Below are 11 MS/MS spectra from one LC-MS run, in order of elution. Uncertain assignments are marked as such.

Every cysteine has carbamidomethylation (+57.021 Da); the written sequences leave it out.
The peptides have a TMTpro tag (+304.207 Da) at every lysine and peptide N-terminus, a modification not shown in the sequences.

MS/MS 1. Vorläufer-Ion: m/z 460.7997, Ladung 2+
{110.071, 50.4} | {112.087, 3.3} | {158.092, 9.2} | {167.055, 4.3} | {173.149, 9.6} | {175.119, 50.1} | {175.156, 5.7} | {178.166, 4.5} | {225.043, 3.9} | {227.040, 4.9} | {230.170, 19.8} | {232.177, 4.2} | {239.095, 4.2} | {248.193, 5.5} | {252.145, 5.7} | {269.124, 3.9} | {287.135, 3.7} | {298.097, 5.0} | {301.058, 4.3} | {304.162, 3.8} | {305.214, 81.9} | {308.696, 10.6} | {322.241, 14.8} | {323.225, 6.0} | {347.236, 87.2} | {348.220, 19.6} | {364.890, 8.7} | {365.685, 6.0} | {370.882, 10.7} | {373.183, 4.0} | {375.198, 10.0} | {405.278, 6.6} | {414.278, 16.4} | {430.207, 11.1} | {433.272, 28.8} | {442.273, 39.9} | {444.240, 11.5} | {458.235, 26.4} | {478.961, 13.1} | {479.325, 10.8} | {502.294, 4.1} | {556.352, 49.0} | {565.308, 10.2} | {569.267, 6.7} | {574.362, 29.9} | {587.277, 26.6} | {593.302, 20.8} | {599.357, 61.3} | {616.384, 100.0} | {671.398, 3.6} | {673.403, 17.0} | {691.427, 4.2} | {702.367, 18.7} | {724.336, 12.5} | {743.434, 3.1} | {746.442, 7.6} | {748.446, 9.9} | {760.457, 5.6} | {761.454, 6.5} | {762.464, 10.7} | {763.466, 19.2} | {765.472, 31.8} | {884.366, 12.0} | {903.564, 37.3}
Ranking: none found

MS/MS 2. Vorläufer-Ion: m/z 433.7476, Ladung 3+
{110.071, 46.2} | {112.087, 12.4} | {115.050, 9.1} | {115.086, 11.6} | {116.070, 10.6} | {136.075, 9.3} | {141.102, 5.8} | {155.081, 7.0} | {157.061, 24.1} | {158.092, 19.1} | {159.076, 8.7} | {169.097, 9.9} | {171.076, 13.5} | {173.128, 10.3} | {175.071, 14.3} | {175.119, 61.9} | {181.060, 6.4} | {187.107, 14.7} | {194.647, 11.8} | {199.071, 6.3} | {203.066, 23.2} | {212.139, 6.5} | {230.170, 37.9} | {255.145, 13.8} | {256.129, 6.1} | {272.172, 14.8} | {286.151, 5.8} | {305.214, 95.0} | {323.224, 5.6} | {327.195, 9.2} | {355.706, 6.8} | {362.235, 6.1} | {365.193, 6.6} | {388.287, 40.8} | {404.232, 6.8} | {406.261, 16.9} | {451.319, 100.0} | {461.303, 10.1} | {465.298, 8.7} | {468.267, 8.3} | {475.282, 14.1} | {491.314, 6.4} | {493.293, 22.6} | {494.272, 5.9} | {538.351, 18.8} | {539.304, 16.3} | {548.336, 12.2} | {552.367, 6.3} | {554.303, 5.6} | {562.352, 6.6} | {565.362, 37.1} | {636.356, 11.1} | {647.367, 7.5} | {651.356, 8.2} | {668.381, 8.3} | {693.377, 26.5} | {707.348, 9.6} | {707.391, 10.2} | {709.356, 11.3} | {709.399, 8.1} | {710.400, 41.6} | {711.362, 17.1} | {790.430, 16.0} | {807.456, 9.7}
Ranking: unassigned

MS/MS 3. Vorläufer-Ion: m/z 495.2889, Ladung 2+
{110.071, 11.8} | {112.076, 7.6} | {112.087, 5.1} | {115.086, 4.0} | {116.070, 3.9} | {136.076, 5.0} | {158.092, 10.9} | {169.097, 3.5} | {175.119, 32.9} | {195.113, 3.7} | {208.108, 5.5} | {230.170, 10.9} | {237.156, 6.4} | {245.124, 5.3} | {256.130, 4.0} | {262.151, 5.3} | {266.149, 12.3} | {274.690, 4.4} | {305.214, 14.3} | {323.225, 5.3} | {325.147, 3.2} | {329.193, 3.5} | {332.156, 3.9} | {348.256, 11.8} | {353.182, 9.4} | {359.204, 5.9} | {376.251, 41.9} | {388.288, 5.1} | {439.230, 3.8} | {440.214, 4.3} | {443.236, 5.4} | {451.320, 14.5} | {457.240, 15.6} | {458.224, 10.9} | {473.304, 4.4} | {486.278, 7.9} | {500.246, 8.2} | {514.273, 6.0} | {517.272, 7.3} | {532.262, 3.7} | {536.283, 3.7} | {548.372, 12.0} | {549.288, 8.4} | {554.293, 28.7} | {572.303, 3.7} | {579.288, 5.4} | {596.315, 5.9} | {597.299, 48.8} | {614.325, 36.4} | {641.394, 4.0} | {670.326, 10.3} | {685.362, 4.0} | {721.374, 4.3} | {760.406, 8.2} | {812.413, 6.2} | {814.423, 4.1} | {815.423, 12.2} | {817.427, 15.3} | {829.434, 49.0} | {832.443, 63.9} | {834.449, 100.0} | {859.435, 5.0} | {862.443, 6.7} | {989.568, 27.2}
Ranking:
1. APPASSR (75%)
Assignments:
{110.071, 11.8} "?" | {112.076, 7.6} "?" | {112.087, 5.1} "imm. R-NH3" | {115.086, 4.0} "?" | {116.070, 3.9} "?" | {136.076, 5.0} "?" | {158.092, 10.9} "y1-NH3" | {169.097, 3.5} "?" | {175.119, 32.9} "y1" | {195.113, 3.7} "?" | {208.108, 5.5} "?" | {230.170, 10.9} "?" | {237.156, 6.4} "?" | {245.124, 5.3} "y2-NH3" | {256.130, 4.0} "int PAS" | {262.151, 5.3} "y2" | {266.149, 12.3} "int PPA" | {274.690, 4.4} "?" | {305.214, 14.3} "tag ion" | {323.225, 5.3} "?" | {325.147, 3.2} "?" | {329.193, 3.5} "?" | {332.156, 3.9} "y3-NH3" | {348.256, 11.8} "a1" | {353.182, 9.4} "int PPAS" | {359.204, 5.9} "?" | {376.251, 41.9} "b1" | {388.288, 5.1} "?" | {439.230, 3.8} "?" | {440.214, 4.3} "int PPASS" | {443.236, 5.4} "?" | {451.320, 14.5} "?" | {457.240, 15.6} "?" | {458.224, 10.9} "?" | {473.304, 4.4} "b2" | {486.278, 7.9} "prec-H2O^2" | {500.246, 8.2} "y5-NH3" | {514.273, 6.0} "?" | {517.272, 7.3} "y5" | {532.262, 3.7} "?" | {536.283, 3.7} "?" | {548.372, 12.0} "?" | {549.288, 8.4} "?" | {554.293, 28.7} "?" | {572.303, 3.7} "?" | {579.288, 5.4} "?" | {596.315, 5.9} "y6-H2O" | {597.299, 48.8} "y6-NH3" | {614.325, 36.4} "y6" | {641.394, 4.0} "b4" | {670.326, 10.3} "?" | {685.362, 4.0} "?" | {721.374, 4.3} "?" | {760.406, 8.2} "?" | {812.413, 6.2} "?" | {814.423, 4.1} "?" | {815.423, 12.2} "?" | {817.427, 15.3} "?" | {829.434, 49.0} "?" | {832.443, 63.9} "?" | {834.449, 100.0} "?" | {859.435, 5.0} "?" | {862.443, 6.7} "?" | {989.568, 27.2} "prec"

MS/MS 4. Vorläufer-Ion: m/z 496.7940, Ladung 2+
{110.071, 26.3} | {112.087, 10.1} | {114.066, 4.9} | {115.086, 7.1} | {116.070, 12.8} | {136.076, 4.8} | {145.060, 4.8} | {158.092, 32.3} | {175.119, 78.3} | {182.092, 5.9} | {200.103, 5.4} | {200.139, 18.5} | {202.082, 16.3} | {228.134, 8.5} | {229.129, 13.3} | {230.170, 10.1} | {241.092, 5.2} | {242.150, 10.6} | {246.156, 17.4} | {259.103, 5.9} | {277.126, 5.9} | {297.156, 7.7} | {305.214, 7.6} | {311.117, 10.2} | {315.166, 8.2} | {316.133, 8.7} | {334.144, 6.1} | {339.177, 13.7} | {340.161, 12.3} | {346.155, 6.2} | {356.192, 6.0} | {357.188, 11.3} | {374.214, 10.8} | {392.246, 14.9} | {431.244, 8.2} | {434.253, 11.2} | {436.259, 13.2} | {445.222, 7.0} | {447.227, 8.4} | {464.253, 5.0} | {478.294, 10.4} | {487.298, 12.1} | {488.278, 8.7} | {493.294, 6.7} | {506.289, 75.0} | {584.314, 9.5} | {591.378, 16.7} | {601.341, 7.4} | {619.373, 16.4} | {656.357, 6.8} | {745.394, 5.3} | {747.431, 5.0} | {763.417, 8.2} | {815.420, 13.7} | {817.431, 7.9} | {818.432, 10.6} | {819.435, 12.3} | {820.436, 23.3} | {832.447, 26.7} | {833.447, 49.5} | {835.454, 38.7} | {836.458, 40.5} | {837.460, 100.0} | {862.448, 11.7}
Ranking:
1. SGGLQAR (65%)
Assignments:
{110.071, 26.3} "?" | {112.087, 10.1} "imm. R-NH3" | {114.066, 4.9} "?" | {115.086, 7.1} "?" | {116.070, 12.8} "?" | {136.076, 4.8} "?" | {145.060, 4.8} "?" | {158.092, 32.3} "y1-NH3" | {175.119, 78.3} "y1" | {182.092, 5.9} "?" | {200.103, 5.4} "?" | {200.139, 18.5} "?" | {202.082, 16.3} "?" | {228.134, 8.5} "int GGL" | {229.129, 13.3} "y2-NH3" | {230.170, 10.1} "?" | {241.092, 5.2} "?" | {242.150, 10.6} "?" | {246.156, 17.4} "y2" | {259.103, 5.9} "?" | {277.126, 5.9} "?" | {297.156, 7.7} "?" | {305.214, 7.6} "tag ion" | {311.117, 10.2} "?" | {315.166, 8.2} "?" | {316.133, 8.7} "?" | {334.144, 6.1} "?" | {339.177, 13.7} "?" | {340.161, 12.3} "?" | {346.155, 6.2} "?" | {356.192, 6.0} "int GGLQ" | {357.188, 11.3} "y3-NH3" | {374.214, 10.8} "y3" | {392.246, 14.9} "b1" | {431.244, 8.2} "?" | {434.253, 11.2} "?" | {436.259, 13.2} "?" | {445.222, 7.0} "?" | {447.227, 8.4} "?" | {464.253, 5.0} "?" | {478.294, 10.4} "a3" | {487.298, 12.1} "y4" | {488.278, 8.7} "prec-NH3^2" | {493.294, 6.7} "?" | {506.289, 75.0} "b3" | {584.314, 9.5} "y6-NH3" | {591.378, 16.7} "a4" | {601.341, 7.4} "y6" | {619.373, 16.4} "b4" | {656.357, 6.8} "?" | {745.394, 5.3} "?" | {747.431, 5.0} "b5" | {763.417, 8.2} "?" | {815.420, 13.7} "?" | {817.431, 7.9} "?" | {818.432, 10.6} "?" | {819.435, 12.3} "?" | {820.436, 23.3} "?" | {832.447, 26.7} "?" | {833.447, 49.5} "?" | {835.454, 38.7} "?" | {836.458, 40.5} "?" | {837.460, 100.0} "?" | {862.448, 11.7} "?"

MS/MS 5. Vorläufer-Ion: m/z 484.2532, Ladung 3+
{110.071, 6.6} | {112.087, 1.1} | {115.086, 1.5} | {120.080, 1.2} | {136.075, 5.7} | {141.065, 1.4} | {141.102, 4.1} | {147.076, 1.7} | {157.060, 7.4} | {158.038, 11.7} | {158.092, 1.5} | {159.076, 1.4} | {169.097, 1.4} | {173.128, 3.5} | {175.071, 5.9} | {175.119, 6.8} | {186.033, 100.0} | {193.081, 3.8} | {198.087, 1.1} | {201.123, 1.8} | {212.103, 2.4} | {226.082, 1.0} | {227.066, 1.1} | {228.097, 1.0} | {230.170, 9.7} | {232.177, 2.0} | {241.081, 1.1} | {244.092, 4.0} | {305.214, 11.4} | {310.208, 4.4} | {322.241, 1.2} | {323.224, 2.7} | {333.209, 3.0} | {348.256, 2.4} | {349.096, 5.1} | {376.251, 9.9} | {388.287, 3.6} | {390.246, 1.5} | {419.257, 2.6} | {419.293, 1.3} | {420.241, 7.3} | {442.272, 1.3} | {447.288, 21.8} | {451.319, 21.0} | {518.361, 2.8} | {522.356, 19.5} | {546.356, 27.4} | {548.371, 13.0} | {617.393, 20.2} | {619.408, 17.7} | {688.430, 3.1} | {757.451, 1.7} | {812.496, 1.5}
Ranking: unidentified

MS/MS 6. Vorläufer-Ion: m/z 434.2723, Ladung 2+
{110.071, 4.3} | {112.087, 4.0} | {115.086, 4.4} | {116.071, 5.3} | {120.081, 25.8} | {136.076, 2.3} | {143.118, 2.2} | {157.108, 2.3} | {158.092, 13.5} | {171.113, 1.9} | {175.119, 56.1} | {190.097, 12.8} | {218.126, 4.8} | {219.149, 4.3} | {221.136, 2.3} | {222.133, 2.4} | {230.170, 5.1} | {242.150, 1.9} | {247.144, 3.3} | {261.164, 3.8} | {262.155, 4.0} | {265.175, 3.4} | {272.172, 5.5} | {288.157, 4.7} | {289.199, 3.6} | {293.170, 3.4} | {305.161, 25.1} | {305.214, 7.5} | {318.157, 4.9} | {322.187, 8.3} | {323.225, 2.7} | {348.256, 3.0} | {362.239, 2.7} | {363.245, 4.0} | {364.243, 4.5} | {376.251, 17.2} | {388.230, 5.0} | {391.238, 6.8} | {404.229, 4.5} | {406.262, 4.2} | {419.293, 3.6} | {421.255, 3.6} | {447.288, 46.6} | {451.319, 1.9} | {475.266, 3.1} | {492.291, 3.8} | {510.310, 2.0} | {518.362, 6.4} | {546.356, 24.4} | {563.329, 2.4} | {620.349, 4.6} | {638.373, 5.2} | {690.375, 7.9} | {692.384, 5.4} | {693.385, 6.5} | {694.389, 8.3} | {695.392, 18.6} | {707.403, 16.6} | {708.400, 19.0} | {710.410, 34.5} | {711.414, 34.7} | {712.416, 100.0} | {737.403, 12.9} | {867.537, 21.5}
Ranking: not identified

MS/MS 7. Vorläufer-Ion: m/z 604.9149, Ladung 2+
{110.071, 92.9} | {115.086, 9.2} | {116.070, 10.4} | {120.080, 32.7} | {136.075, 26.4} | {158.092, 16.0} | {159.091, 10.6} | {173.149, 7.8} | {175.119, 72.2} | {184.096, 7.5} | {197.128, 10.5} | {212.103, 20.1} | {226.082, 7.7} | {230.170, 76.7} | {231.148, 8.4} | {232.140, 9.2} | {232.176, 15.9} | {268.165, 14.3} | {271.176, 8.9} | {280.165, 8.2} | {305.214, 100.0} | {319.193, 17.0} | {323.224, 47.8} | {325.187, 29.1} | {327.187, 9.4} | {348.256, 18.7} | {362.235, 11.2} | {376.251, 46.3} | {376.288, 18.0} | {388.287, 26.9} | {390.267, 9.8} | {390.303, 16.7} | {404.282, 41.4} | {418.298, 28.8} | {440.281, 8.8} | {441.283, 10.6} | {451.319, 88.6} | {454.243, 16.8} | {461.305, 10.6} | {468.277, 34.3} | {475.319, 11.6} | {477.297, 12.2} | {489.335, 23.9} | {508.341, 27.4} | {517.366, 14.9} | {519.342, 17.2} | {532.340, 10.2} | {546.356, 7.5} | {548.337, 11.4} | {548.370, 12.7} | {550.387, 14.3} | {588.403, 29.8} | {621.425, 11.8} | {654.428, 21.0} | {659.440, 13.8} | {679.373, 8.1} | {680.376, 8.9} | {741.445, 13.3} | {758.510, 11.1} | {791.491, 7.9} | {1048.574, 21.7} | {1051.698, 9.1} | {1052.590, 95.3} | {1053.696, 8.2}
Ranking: not identified

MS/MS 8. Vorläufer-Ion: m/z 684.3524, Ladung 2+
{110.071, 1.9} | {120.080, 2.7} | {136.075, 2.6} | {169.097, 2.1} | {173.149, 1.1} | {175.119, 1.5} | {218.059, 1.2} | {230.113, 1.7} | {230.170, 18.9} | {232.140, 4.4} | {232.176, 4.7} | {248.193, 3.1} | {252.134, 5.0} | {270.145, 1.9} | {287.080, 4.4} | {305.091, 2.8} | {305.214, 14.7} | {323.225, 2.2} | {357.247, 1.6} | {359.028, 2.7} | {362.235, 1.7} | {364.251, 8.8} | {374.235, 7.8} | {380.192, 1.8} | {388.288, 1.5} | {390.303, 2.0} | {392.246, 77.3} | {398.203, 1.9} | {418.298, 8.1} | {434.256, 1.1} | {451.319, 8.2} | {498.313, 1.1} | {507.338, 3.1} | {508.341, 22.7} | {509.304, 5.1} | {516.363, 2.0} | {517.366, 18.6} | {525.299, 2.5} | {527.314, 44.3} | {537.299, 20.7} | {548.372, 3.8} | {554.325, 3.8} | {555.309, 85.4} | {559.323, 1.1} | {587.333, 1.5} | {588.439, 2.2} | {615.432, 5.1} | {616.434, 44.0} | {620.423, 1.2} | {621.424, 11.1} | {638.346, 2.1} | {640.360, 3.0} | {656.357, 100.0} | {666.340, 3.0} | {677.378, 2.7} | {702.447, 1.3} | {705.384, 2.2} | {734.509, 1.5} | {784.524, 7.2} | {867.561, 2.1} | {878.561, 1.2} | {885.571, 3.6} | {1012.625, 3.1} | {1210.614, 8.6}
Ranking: no peptide assigned
Part of the spectrum fits: LVVPATQCGSLIGK/3 at m/z 684.41, with y1 (451.319), y2 (508.341), b2 (517.366), b3 (616.434), y3 (621.424), y4 (734.509), b5 (784.524), y6 (878.561), b6 (885.571)

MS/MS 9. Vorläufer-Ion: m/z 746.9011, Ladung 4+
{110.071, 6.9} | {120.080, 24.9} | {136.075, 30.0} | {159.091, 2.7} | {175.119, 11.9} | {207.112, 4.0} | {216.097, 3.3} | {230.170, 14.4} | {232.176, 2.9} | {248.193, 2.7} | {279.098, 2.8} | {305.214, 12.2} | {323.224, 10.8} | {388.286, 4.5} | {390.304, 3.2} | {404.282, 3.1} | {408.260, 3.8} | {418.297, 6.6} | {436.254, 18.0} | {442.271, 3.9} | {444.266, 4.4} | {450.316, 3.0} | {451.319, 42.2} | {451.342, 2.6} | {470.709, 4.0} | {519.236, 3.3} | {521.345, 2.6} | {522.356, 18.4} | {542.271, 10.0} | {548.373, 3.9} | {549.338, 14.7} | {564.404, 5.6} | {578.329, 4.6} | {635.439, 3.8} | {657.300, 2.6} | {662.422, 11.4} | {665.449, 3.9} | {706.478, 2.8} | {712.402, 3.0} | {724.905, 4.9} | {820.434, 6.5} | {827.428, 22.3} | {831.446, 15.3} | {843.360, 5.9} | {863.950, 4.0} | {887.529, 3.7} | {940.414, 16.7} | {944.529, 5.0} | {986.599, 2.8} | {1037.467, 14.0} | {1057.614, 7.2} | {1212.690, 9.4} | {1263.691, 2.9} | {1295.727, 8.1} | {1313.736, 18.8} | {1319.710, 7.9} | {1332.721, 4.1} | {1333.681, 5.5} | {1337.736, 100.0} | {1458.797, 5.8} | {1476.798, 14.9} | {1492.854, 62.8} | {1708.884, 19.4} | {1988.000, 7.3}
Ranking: no peptide assigned

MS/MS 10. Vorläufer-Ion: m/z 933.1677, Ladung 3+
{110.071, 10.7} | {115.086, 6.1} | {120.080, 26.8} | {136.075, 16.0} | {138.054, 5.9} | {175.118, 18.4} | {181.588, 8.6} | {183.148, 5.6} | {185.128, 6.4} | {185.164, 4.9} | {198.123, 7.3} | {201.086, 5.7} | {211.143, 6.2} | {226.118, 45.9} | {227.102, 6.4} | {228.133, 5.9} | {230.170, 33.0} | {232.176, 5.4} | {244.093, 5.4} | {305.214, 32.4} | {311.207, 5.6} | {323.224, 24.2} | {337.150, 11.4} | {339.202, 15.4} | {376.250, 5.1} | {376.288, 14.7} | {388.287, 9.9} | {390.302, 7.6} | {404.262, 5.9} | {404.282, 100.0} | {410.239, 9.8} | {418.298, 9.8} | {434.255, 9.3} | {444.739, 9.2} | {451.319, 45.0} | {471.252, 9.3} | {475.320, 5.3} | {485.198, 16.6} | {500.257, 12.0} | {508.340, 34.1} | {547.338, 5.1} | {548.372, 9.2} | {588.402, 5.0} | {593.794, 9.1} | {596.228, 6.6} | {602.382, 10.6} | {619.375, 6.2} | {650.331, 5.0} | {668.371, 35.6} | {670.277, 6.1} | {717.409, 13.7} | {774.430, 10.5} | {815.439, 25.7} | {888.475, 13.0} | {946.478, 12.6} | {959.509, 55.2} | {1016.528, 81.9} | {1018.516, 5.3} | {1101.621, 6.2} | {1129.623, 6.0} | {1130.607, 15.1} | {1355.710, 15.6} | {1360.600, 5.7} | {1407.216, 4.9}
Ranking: no confident match

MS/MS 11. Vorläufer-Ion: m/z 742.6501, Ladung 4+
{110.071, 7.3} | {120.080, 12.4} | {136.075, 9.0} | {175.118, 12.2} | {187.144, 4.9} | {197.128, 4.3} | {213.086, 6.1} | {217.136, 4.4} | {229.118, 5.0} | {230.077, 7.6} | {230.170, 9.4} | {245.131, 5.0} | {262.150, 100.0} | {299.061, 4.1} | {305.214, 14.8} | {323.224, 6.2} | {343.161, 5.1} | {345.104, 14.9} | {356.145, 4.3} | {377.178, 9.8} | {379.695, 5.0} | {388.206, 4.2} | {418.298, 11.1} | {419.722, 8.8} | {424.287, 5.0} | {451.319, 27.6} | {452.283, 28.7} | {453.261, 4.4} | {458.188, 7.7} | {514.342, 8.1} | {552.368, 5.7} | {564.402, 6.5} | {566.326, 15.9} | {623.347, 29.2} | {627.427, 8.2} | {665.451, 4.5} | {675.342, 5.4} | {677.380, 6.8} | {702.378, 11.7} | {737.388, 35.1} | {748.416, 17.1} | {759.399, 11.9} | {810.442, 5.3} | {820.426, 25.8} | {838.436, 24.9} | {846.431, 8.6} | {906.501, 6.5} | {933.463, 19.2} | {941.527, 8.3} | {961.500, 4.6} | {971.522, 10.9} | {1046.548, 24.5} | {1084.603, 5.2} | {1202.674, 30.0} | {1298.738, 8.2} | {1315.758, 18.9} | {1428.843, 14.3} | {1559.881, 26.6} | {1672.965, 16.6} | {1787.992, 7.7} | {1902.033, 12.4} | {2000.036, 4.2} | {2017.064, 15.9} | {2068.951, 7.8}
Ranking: not identified

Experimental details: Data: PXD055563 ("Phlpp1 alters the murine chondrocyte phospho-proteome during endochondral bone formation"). The analysed material came from Mus musculus. Cell lysis in SDS/TEAB, S-trap trypsin digestion, TMTpro labelling, basic pH fractionation into 12 concatenated fractions; part analysed as total proteome, rest Fe-NTA phosphopeptide enriched; nanoLC C18 120 min gradient, Orbitrap Eclipse DDA. Experimental condition: material: chondrocytes; extract: total protein (unenriched); fraction: 09. Protease used: trypsin.